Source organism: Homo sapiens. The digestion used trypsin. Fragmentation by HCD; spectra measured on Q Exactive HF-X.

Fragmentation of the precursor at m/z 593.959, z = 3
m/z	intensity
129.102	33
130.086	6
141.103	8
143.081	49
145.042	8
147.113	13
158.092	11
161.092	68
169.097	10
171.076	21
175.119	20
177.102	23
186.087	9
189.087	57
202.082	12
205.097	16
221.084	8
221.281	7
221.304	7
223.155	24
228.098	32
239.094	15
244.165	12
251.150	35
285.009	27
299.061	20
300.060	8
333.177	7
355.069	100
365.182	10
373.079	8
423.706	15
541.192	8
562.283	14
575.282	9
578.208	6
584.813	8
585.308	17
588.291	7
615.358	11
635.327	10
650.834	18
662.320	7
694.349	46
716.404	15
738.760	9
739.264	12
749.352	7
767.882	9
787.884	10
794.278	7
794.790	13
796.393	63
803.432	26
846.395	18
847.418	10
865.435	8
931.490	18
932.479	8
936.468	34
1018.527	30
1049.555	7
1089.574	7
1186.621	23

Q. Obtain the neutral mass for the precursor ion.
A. Multiplying (m/z − 1.00728) by 3 gives a neutral mass of 1778.855 Da.

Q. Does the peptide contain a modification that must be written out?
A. No, none.

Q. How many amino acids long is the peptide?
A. The peptide has 17 residues.

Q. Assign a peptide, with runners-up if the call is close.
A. STGFSNPASQSTSQRPK
Reliability: 99%

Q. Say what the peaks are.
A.
y1	147.113
y2	244.165
y5	615.358
y6	716.404
y7	803.432
y8	931.490
y9	1018.527
y11	1186.621
y12²⁺	650.834
y13²⁺	694.349
y14²⁺	767.882
y15²⁺	796.393
b2	189.087
y1-H2O	129.102
y1-NH3	130.086
y15-NH3²⁺	787.884
b2-H2O	171.076
b3-H2O	228.098
a2	161.092
int. PA-CO	141.103
int. PA	169.097
int. GF-CO	177.102
int. SN	202.082
int. GF	205.097
Apparently also in the isolation window: HLAVMPHPER/2 at m/z 593.81, with y1 175.119, b2 251.150, y5 635.327, y7 865.435, y8 936.468, y9 1049.555